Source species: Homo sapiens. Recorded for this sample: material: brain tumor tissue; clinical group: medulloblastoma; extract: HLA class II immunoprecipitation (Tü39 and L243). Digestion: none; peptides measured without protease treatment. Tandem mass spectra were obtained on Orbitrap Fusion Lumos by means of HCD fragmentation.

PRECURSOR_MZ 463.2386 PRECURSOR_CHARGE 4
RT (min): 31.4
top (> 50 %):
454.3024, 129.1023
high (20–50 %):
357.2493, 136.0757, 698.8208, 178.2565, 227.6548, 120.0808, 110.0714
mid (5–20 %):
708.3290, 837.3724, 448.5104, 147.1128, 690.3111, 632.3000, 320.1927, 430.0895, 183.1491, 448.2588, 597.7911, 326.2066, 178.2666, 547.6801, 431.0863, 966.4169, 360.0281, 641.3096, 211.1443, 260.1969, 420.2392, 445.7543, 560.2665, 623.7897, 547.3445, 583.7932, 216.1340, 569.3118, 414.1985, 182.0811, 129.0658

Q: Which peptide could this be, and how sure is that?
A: KSSQEEVRSYSDPPLK 0.99

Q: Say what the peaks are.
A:
147.1128 → y_1
260.1969 → y_2
357.2493 → y_3
454.3024 → y_4
227.6548 → y_4++
216.1340 → b_2
560.2665 → b_5
597.7911 → b_10++
641.3096 → b_11++
698.8208 → b_12++
129.1023 → y_1-H2O
414.1985 → b_4-NH3
632.3000 → b_11-H2O++
690.3111 → b_12-NH3++
183.1491 → PL-CO internal
211.1443 → PL internal
136.0757 → immonium Y

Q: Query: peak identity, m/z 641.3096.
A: That's b_11++ at m/z 641.3096, in other words the first 11 residues (KSSQEEVRSYS), charge 2+.